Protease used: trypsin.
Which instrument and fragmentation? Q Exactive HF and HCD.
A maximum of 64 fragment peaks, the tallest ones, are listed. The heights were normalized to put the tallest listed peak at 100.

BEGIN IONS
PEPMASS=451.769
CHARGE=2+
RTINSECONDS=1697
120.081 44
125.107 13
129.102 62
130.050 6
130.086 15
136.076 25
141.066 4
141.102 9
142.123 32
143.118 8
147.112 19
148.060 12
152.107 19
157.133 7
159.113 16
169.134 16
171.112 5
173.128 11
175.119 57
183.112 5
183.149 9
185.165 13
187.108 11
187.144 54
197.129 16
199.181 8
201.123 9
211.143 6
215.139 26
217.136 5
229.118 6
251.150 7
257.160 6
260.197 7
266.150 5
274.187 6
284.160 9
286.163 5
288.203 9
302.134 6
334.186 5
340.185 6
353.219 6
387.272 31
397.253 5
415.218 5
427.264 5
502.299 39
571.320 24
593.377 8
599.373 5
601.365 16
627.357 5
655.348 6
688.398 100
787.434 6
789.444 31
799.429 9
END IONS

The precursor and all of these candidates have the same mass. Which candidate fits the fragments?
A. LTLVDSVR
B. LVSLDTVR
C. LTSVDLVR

The answer is C, LTSVDLVR.

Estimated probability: 99%
Annotation: int SV-CO (159.113), y1 (175.119), int SV (187.108), a2 (187.144), b2-H2O (197.129), int DL-CO (201.123), b2 (215.139), int DL (229.118), y2-NH3 (257.160), y2 (274.187), b3-H2O (284.160), int SVD (302.134), y3 (387.272), int SVDL (415.218), y4 (502.299), y5 (601.365), y6 (688.398), y7 (789.444)